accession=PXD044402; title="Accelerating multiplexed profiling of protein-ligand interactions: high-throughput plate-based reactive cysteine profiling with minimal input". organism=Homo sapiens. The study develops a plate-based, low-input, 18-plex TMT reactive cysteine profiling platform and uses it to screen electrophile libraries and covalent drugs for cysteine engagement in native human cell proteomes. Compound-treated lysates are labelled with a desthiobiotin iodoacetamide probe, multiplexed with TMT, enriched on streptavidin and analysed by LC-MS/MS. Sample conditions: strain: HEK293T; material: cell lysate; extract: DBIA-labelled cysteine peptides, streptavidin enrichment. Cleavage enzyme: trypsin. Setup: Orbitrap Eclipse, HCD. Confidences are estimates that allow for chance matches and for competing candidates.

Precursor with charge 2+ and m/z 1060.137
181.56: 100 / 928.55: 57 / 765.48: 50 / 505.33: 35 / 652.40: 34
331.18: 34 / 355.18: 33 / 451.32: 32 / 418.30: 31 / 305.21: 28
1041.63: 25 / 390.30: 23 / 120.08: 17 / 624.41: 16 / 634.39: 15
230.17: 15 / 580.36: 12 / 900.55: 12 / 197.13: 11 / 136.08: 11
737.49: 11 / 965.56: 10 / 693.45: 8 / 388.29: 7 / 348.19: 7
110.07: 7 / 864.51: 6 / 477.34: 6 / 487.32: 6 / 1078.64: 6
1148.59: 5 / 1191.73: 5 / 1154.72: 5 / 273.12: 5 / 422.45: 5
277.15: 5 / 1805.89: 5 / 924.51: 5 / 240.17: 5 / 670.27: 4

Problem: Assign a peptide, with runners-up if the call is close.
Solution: (+304.21)-LSFLYLITGNLEK(+304.21)
Est. probability: 0.99

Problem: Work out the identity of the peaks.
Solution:
  928.55 b5
  765.48 b4
  505.33 b2
  652.40 b3
  451.32 y1
  418.30 b1
  305.21 whole tag
  1041.63 b6
  390.30 a1
  120.08 F immonium
  624.41 a3
  634.39 b3-H2O
  580.36 y2
  900.55 a5
  136.08 Y immonium
  737.49 a4
  965.56 y6
  693.45 y3
  348.19 int. SFL
  864.51 y5
  477.34 a2
  487.32 b2-H2O
  1078.64 y7
  1191.73 y8
  1154.72 b7
  273.12 int. TGN
  277.15 int. LY

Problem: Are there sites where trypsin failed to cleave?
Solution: There are none.

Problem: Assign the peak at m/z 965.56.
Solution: That's y6 at m/z 965.56, in other words the last 6 residues (TGNLEK), charge 1+.